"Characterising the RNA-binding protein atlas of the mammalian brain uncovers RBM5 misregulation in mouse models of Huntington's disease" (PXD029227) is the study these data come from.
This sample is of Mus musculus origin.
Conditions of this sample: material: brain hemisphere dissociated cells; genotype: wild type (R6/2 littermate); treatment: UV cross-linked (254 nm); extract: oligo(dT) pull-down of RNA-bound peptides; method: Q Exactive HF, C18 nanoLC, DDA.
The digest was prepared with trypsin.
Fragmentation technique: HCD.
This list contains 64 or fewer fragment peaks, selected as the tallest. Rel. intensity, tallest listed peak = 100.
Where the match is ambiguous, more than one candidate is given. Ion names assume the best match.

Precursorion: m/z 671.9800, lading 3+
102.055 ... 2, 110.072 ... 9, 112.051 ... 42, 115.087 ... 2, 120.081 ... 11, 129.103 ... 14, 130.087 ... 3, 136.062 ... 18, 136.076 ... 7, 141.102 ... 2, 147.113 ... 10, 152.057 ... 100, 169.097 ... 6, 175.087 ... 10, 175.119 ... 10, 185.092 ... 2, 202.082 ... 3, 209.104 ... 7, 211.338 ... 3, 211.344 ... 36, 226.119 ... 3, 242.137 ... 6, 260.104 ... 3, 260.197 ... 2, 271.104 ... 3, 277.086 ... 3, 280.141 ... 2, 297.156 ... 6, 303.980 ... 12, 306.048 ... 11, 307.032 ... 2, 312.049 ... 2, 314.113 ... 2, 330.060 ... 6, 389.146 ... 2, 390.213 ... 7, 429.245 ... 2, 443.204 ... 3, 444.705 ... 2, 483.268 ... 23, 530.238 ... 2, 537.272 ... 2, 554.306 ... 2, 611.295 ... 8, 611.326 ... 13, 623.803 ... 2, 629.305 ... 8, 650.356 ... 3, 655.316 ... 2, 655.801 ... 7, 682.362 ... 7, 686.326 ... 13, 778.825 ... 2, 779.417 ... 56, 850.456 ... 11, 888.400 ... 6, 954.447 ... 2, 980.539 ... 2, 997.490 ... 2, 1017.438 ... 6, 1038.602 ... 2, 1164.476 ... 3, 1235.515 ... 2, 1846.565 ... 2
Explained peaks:
175.12,y1+ +R
483.27,y5+
242.14,y5++
554.31,y6+ +A
611.33,y7+ +G
682.36,y8+ +A
779.42,y9+ +P
390.21,y9++
850.46,y10+ +A
997.49,y11+ +M[Oxidation]
209.10,b2+ +HA
280.14,b3+ +A
443.20,b4+ +Y
530.24,b5+ +S
629.31,b6+ +V
686.33,b7+ +G
888.40,b8+ +W[Oxidation]
444.71,b8++
1017.44,b9+ +E
1164.48,b10+ +M[Oxidation]
1235.52,b11+ +A
655.80,y13-H2O++
611.30,b6-H2O+
226.12,internal PAG
297.16,internal APAG
389.15,internal GW[Oxidation]E
102.06,E immonium
110.07,H immonium
136.08,Y immonium
Proposed peptide: HAAYSVGW[Oxidation]EM[Oxidation]APAGAPGPGR 90%
Modified residues: oxidation on W8 and oxidation on M10
Elemental formula: C88H128N26O27S
Monoisotopic mass: 2012.9163 Da
Intensity explained: 42%
Backbone bonds with an ion: 15 of 19
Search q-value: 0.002
Protein: Immunoglobulin superfamily member 8 (Igsf8, Q8R366)
Neutral mass: 2012.918 Da
Order not shown by the fragments: H1-A2, P16-G19